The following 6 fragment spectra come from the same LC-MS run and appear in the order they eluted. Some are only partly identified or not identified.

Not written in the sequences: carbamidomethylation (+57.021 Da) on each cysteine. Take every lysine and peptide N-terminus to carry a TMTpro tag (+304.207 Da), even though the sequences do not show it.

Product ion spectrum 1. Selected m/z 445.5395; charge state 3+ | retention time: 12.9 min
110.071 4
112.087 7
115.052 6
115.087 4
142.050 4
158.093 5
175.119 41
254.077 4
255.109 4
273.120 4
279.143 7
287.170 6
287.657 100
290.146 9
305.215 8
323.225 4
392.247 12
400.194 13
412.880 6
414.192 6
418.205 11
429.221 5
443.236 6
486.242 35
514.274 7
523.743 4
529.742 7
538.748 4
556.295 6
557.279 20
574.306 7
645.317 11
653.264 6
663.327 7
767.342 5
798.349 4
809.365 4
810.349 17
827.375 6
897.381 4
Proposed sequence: SS[Phospho]SDAGRDR [0.55] or SSS[Phospho]DAGRDR [0.40]
The peaks do not settle the modification site.
Ions assigned (first sequence): 112.087 Imm-R-NH3, 158.093 y(1)-NH3, 175.119 y(1), 273.120 y(2)-NH3, 279.143 y(5)-NH3²⁺, 287.657 y(5)²⁺, 290.146 y(2), 305.215 cleaved tag, 392.247 b(1), 400.194 internal-DAGR, 412.880 precursor-H3PO4³⁺, 429.221 y(3)-NH3, 486.242 y(4)-NH3, 556.295 y(5)-H2O, 557.279 y(5)-NH3, 574.306 y(5), 663.327 b(4)-H3PO4

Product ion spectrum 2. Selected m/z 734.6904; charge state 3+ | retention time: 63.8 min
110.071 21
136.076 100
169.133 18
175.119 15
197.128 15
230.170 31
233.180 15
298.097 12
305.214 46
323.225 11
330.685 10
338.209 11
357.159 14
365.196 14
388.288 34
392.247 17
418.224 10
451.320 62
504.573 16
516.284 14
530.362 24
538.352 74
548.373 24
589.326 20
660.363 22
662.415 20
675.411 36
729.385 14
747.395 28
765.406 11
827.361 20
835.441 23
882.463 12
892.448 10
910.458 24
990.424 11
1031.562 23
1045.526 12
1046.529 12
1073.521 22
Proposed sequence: SQS[Phospho]ASYYPVCHSK [0.95]
Mass error: +0.9 ppm
Ions assigned: 110.071 Imm-H, 136.076 Imm-Y, 169.133 internal-PV-CO, 197.128 internal-PV, 298.097 internal-CH, 305.214 cleaved tag, 338.209 y(3)²⁺, 357.159 internal-PVC, 392.247 b(1), 418.224 y(4)²⁺, 451.320 y(1), 516.284 y(6)²⁺, 538.352 y(2), 589.326 b(3)-H3PO4, 660.363 b(4)-H3PO4, 675.411 y(3), 747.395 b(5)-H3PO4, 827.361 b(5)-H2O, 835.441 y(4), 910.458 b(6)-H3PO4, 990.424 b(6)-H2O, 1031.562 y(6), 1073.521 b(7)-H3PO4

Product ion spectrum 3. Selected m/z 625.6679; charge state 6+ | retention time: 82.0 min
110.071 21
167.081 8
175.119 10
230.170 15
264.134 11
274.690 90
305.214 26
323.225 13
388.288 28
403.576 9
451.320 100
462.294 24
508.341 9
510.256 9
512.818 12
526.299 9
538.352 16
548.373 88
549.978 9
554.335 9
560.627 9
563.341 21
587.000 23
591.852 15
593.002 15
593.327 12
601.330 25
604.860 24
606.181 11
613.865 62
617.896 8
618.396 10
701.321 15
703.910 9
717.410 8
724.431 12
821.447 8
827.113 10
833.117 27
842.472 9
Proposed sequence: KADTTTPTTSAITASRSES[Phospho]PPPLSDPK [0.25] or KADTTT[Phospho]PTTSAITASRSESPPPLSDPK [0.20] or KADTTTPTTSAITASRSESPPPLS[Phospho]DPK [0.10] or KADTTTPTTSAITAS[Phospho]RSESPPPLSDPK [0.10]
The peaks do not settle the modification site.
Ions assigned (first sequence): 274.690 y(2)²⁺, 305.214 cleaved tag, 451.320 y(1), 462.294 b(3)²⁺, 510.256 internal-PPLSD, 512.818 b(4)²⁺, 548.373 y(2), 554.335 b(5)-H2O²⁺, 563.341 b(5)²⁺, 604.860 b(6)-H2O²⁺, 613.865 b(6)²⁺, 703.910 b(8)-H2O²⁺, 842.472 b(11)²⁺

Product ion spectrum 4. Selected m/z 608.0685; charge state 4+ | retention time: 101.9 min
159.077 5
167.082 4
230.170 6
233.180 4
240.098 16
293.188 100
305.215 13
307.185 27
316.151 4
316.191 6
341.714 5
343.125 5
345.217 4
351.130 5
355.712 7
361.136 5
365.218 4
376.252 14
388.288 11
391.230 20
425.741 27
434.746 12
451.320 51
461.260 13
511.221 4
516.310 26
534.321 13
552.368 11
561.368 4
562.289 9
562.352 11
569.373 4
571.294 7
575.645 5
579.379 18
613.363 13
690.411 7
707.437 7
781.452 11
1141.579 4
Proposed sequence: AAS[Phospho]PPASASDLIEQQQK [0.95]
Mass error: -1.9 ppm
Ions assigned: 305.215 cleaved tag, 316.151 internal-SDL, 361.136 internal-SASD, 376.252 b(1), 451.320 y(1), 516.310 b(3)-H3PO4, 561.368 y(2)-H2O, 562.352 y(2)-NH3, 579.379 y(2), 613.363 b(4)-H3PO4, 690.411 y(3)-NH3, 707.437 y(3), 781.452 b(6)-H3PO4, 1141.579 b(10)-H3PO4

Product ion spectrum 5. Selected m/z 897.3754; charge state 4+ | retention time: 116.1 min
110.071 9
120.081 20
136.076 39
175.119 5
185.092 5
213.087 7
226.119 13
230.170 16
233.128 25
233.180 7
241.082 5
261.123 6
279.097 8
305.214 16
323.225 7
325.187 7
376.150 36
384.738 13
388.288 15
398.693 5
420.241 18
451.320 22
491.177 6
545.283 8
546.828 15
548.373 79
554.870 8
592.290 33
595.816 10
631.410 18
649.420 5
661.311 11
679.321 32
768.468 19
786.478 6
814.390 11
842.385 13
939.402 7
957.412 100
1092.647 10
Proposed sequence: DGDSYDPYDFS[Phospho]DTEEEM[Oxidation]PQVHT[Phospho]PK [0.35] or DGDSYDPY[Phospho]DFSDTEEEM[Oxidation]PQVHT[Phospho]PK [0.30] or DGDSYDPYDFSDT[Phospho]EEEM[Oxidation]PQVHT[Phospho]PK [0.20]
The peaks do not settle the modification site.
Ions assigned (first sequence): 110.071 Imm-H, 120.081 Imm-F, 136.076 Imm-Y, 185.092 internal-DP-CO, 213.087 internal-DP, 226.119 internal-PQ, 233.128 internal-PY-CO, 261.123 internal-PY, 279.097 internal-YD, 305.214 cleaved tag, 325.187 internal-PQV, 376.150 internal-YDP, 384.738 y(4)-H3PO4²⁺, 420.241 b(1), 451.320 y(1), 491.177 internal-DPYD, 546.828 y(7)-H3PO4²⁺, 548.373 y(2), 592.290 b(3), 595.816 y(7)²⁺, 631.410 y(3)-H3PO4, 661.311 b(4)-H2O, 679.321 b(4), 768.468 y(4)-H3PO4, 814.390 a(5), 842.385 b(5), 939.402 b(6)-H2O, 957.412 b(6), 1092.647 y(7)-H3PO4

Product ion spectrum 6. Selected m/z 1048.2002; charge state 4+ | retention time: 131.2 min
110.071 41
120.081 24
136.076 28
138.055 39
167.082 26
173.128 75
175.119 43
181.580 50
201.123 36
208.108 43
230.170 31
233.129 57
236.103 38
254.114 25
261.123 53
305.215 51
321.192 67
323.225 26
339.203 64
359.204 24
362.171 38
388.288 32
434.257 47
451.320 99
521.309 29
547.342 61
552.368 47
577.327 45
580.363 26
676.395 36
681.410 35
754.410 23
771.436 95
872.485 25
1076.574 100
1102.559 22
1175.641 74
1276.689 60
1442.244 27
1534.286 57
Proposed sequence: ASNVSSDGGTEPSALVDDNGSEEDFSY[Phospho]EDLCQASPR [0.40] or ASNVS[Phospho]SDGGTEPSALVDDNGSEEDFSYEDLCQASPR [0.10] or ASNVSS[Phospho]DGGTEPSALVDDNGSEEDFSYEDLCQASPR [0.05]
The peaks do not settle the modification site.
Ions assigned (first sequence): 120.081 Imm-F, 136.076 Imm-Y, 175.119 y(1), 305.215 cleaved tag, 359.204 y(3), 577.327 b(3), 676.395 b(4)

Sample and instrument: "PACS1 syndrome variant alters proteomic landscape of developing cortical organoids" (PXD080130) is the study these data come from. Species sampled: Homo sapiens. Organoids were sonicated and digested with trypsin on S-Traps, then labelled in five TMTpro 16-plexes with a pooled reference channel. Peptides were split for high-pH reverse-phase fractionation (8 fractions) and Fe-NTA phosphopeptide enrichment (5 fractions), then analysed on an Orbitrap Fusion Lumos. The sample: material: cortical organoids. Enzyme: trypsin. Instrument used: Orbitrap Fusion Lumos. Fragmentation used: HCD.